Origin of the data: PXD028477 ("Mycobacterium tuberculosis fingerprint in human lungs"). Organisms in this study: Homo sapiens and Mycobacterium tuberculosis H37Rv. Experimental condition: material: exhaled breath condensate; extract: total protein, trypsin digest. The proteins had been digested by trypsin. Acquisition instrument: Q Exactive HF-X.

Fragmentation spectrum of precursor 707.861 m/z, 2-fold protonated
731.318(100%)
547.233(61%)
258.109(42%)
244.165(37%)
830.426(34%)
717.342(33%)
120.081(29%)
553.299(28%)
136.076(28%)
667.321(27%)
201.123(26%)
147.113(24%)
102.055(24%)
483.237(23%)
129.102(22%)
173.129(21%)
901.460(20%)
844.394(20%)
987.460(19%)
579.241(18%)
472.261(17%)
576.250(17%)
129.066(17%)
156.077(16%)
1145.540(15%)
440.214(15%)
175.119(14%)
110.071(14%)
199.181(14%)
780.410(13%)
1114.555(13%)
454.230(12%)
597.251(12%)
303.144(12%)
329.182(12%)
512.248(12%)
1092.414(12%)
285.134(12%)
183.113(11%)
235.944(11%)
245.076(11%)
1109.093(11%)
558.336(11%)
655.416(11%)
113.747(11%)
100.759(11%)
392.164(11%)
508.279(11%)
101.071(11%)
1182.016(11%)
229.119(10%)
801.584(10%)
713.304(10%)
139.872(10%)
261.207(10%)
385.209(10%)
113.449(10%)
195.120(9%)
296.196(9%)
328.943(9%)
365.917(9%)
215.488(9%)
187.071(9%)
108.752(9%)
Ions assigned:
102.055: E immonium
129.102: a2
147.113: y1
244.165: y2
385.209: b4
472.261: y4
717.342: y7
830.426: y8
901.460: y9
1145.540: y11
Top candidate: VGIDEALGGMPMPK
Reliability: 99%
Chemical formula: C61H103N15O19S2 | Monoisotopic mass: 1413.6996 Da | Share of listed intensity explained: 21% | Cleavages seen: 8 of 13 | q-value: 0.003 | Precursor neutral mass: 1413.707 Da | Order not fixed by the main ion series: V1-I3, G8-M10, P11-M12